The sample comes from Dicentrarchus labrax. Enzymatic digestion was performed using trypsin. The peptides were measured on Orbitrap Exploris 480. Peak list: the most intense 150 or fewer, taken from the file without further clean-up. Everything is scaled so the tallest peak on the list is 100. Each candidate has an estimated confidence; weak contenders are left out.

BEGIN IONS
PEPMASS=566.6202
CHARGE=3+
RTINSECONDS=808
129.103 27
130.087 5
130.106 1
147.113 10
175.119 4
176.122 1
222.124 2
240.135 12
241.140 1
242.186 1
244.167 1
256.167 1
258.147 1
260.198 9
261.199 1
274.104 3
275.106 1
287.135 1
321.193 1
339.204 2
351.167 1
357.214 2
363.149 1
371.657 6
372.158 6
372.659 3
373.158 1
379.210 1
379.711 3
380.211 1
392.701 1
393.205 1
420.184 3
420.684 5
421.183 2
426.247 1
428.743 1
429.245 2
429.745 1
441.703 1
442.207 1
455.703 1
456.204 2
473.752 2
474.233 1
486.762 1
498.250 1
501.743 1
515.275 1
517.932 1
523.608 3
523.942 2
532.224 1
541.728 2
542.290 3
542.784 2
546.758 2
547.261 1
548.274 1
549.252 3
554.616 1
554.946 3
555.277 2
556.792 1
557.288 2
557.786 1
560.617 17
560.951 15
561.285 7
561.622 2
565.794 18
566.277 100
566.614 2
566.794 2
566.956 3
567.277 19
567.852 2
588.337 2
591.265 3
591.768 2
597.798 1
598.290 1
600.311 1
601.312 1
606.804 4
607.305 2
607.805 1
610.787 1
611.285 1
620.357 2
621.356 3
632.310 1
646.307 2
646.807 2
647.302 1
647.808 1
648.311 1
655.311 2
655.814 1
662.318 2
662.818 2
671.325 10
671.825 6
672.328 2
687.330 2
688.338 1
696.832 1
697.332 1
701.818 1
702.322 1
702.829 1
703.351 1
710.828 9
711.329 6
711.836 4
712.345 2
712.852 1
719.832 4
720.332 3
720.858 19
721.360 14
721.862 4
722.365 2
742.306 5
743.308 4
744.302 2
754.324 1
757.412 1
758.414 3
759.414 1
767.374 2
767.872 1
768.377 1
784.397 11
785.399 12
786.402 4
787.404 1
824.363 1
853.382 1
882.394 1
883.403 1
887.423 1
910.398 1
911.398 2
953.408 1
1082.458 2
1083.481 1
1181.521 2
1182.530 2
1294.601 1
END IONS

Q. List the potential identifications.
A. EKVEEHSRDQAEIK [very high, 99%]

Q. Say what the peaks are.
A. 147.113 [y_1], 260.198 [y_2], 588.337 [y_5], 473.752 [y_8^2], 606.804 [y_10^2], 671.325 [y_11^2], 720.858 [y_12^2], 523.608 [y_13^3], 258.147 [b_2], 357.214 [b_3], 498.250 [b_8^2], 655.311 [b_11^2], 719.832 [b_12^2], 129.103 [y_1-H2O], 130.087 [y_1-NH3], 242.186 [y_2-H2O], 597.798 [y_10-H2O^2], 598.290 [y_10-NH3^2], 662.318 [y_11-H2O^2], 240.135 [b_2-H2O], 339.204 [b_3-H2O], 546.758 [b_9-H2O^2], 610.787 [b_10-H2O^2], 646.307 [b_11-H2O^2], 710.828 [b_12-H2O^2], 767.374 [b_13-H2O^2], 560.617 [prec-H2O^3], 130.106 [y_1-H2O M+1], 241.140 [b_2-H2O M+1], 261.199 [y_2 M+1], 523.942 [y_13^3 M+1], 547.261 [b_9-H2O^2 M+1], 560.951 [prec-H2O^3 M+1], 561.285 [prec-H2O^3 M+2], 561.622 [prec-H2O^3 M+3], 607.305 [y_10^2 M+1], 607.805 [y_10^2 M+2], 611.285 [b_10-H2O^2 M+1], 646.807 [b_11-H2O^2 M+1], 655.814 [b_11^2 M+1], 662.818 [y_11-H2O^2 M+1], 671.825 [y_11^2 M+1], 672.328 [y_11^2 M+2], 711.329 [b_12-H2O^2 M+1], 711.836 [b_12-H2O^2 M+2], 720.332 [b_12^2 M+1], 721.360 [y_12^2 M+1], 721.862 [y_12^2 M+2], 722.365 [y_12^2 M+3], 767.872 [b_13-H2O^2 M+1], 768.377 [b_13-H2O^2 M+2]